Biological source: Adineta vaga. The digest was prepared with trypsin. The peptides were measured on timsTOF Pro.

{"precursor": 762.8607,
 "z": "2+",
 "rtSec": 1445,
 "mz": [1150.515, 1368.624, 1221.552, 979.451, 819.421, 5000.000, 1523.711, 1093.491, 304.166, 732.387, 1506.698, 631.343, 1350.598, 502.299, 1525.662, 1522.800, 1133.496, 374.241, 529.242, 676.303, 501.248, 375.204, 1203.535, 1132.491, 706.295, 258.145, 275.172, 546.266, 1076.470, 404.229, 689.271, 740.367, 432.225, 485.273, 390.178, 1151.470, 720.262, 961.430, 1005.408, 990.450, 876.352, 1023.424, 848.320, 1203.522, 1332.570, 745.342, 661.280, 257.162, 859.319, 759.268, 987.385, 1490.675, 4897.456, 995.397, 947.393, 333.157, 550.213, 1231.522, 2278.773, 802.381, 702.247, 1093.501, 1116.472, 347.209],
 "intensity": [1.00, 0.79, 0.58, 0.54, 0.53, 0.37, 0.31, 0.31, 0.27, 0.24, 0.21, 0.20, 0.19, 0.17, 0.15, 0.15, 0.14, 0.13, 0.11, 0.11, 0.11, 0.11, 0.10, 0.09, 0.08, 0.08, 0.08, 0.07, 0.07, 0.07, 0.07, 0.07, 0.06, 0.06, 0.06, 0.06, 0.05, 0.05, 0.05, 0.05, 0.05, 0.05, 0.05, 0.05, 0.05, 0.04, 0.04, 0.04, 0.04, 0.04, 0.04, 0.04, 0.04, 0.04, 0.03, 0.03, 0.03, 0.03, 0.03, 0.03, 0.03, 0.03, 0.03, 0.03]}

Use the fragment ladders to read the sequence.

Since the precursor at m/z 762.8607 has charge 2+, its neutral mass is 1523.707 Da.

From a start of water plus a proton (19.018), the y ions read from the C-terminal end:
y2 275.172: +256.154 = a gap that may be K + Q (this step gives no order)
y3 374.241: +99.069 = V
y4 502.299: +128.058 = Q
y5 631.343: +129.044 = E
y6 732.387: +101.044 = T
y7 819.421: +87.034 = S
y8 979.451: +160.030 = C(+57.02)
y9 1093.491: +114.040 = N
y10 1150.515: +57.024 = G
y11 1221.552: +71.037 = A
y12 1368.624: +147.072 = F
Beyond the last y ion, up to the whole peptide (MH+): 156.09 = a gap that may be R, or G + V (this step gives no order)

b series, read from the N-terminus, starting from a proton (1.007):
b 304.166: +303.159 = a gap that may be F + R (this step gives no order)
b 375.204: +71.038 = A
b 432.225: +57.021 = G
b 546.266: +114.041 = N
b 706.295: +160.029 = C(+57.02)
b 1023.424: +317.129 = a gap that may be M + W (this step gives no order)
b 1151.470: +128.046 = Q
From the final b ion to the whole peptide (MH+ minus water): 355.23 = a gap (residues unknown)

Reading, N- to C-terminus: (156.09 Da)FAGNC[Carbamidomethyl]STEQV(256.154 Da) (unresolved stretches are given as masses).

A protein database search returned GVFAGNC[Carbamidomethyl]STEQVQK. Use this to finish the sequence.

156.09: GV, 156.090 by calculation
256.154: QK, 256.154 by calculation
The peptide's calculated mass is 1523.704 Da.

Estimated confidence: 99%
Fragment matches:
ion	m/z
y10	1150.515
y12	1368.624
y11	1221.552
y8	979.451
y7	819.421
y9	1093.491
b3	304.166
y6	732.387
y5	631.343
y12-H2O	1350.598
y4	502.299
y10-NH3	1133.496
y3	374.241
b6-NH3	529.242
y12-NH3(2+)	676.303
b4	375.204
y11-H2O	1203.535
b7	706.295
y2-NH3	258.145
y2	275.172
b6	546.266
y9-NH3	1076.470
a5	404.229
b7-NH3	689.271
b5	432.225
y4-NH3	485.273
internal FAGN	390.178
b11	1151.470
y8-H2O	961.430
b10-H2O	1005.408
b10	1023.424
y2-H2O	257.162
a4	347.209